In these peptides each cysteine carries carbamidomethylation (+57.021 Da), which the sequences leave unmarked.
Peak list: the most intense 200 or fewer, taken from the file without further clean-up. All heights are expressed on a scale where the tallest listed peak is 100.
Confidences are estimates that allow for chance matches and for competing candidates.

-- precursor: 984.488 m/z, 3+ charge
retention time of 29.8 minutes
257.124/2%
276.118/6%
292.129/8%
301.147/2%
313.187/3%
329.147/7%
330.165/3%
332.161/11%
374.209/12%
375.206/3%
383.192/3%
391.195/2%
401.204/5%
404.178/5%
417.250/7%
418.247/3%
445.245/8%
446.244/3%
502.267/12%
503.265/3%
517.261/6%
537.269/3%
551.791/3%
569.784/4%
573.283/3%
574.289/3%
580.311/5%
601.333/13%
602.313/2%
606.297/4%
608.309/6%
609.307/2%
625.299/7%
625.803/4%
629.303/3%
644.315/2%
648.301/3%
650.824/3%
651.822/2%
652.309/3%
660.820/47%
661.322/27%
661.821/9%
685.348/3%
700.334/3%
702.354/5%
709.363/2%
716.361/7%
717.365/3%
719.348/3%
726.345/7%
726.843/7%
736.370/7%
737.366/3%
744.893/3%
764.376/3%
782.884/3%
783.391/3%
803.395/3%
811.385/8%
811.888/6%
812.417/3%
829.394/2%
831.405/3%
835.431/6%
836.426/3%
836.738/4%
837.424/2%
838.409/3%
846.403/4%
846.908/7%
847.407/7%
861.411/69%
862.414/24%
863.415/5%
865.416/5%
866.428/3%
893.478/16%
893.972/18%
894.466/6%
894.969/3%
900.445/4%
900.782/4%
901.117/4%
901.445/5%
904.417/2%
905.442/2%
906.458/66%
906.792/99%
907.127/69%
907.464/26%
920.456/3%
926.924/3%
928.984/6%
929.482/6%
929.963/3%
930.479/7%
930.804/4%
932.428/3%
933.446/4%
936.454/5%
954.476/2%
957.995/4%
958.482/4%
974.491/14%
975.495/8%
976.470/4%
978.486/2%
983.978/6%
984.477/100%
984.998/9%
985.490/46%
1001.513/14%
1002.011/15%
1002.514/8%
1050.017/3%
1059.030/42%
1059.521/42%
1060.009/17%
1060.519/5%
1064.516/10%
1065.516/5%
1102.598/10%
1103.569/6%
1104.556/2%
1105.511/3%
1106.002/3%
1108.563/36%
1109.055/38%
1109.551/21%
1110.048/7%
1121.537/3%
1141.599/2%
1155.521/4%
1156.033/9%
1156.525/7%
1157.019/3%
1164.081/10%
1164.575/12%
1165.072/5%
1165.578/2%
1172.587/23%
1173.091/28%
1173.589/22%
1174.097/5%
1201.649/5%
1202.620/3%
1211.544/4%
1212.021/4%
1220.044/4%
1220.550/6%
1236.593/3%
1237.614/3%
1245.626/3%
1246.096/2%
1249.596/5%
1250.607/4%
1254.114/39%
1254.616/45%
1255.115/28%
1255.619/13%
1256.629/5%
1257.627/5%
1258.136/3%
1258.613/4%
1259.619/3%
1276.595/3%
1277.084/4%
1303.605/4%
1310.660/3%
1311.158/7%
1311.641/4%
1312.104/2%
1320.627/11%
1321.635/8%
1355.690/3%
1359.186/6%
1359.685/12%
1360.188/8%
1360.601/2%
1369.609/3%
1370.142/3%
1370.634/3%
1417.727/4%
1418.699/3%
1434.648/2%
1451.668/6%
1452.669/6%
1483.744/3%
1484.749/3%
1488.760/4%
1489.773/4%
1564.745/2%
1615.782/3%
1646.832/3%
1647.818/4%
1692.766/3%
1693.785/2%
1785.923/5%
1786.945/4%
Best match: YAPIYQVDSEPTVASEVKIPYPEEAR
Posterior probability: 90%
Elemental formula: C134H203N31O44
Matched intensity: 57%
Backbone bonds with an ion: 17 of 25
Peak identities: 292.129 (int. YQ); 301.147 (y5++); 332.161 (b3+); 374.209 (int. PIY); 375.206 (y3+); 417.250 (a4+); 445.245 (b4+); 446.244 (b4+ M+1); 502.267 (int. PIYQ); 551.791 (y9++); 580.311 (a5+); 601.333 (y10++); 608.309 (b5+); 609.307 (b5+ M+1); 709.363 (y12++); 716.361 (int. PIYQVD); 717.365 (int. PIYQVD M+1); 719.348 (b6-NH3+); 736.370 (b6+); 744.893 (y13++); 835.431 (b7+); 861.411 (y7+); 862.414 (y7+ M+1); 863.415 (y7+ M+2); 893.478 (y16++); 893.972 (y16++ M+1); 894.466 (y16++ M+2); 894.969 (y16++ M+3); 906.458 (y24+++); 906.792 (y24+++ M+1); 907.127 (y24+++ M+2); 907.464 (y24+++ M+3); 933.446 (b8-NH3+); 957.995 (y17++); 974.491 (y8+); 975.495 (y8+ M+1); 978.486 (prec-H2O+++); 1001.513 (y18++); 1002.011 (y18++ M+1); 1002.514 (y18++ M+2); 1050.017 (y19-H2O++); 1059.030 (y19++); 1102.598 (y9+); 1108.563 (y20++); 1109.055 (y20++ M+1); 1109.551 (y20++ M+2); 1110.048 (y20++ M+3); 1164.081 (y21-NH3++); 1164.575 (y21-NH3++ M+1); 1165.072 (y21-NH3++ M+2); 1165.578 (y21-NH3++ M+3); 1172.587 (y21++); 1173.091 (y21++ M+1); 1173.589 (y21++ M+2); 1174.097 (y21++ M+3); 1201.649 (y10+); 1245.626 (y22-NH3++); 1254.114 (y22++); 1254.616 (y22++ M+1); 1255.115 (y22++ M+2); 1255.619 (y22++ M+3); 1310.660 (y23++); 1311.158 (y23++ M+1); 1359.186 (y24++); 1359.685 (y24++ M+1); 1360.188 (y24++ M+2); 1417.727 (y12+); 1488.760 (y13+); 1489.773 (y13+ M+1); 1785.923 (y16+)

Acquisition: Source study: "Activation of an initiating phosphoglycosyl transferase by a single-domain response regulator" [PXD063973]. The sample was sourced from Myxococcus xanthus DK 1622. The sample: strain: DK1622 background; material: cells. Protease used: trypsin. Recorded with HCD fragmentation (instrument: Orbitrap Exploris 480).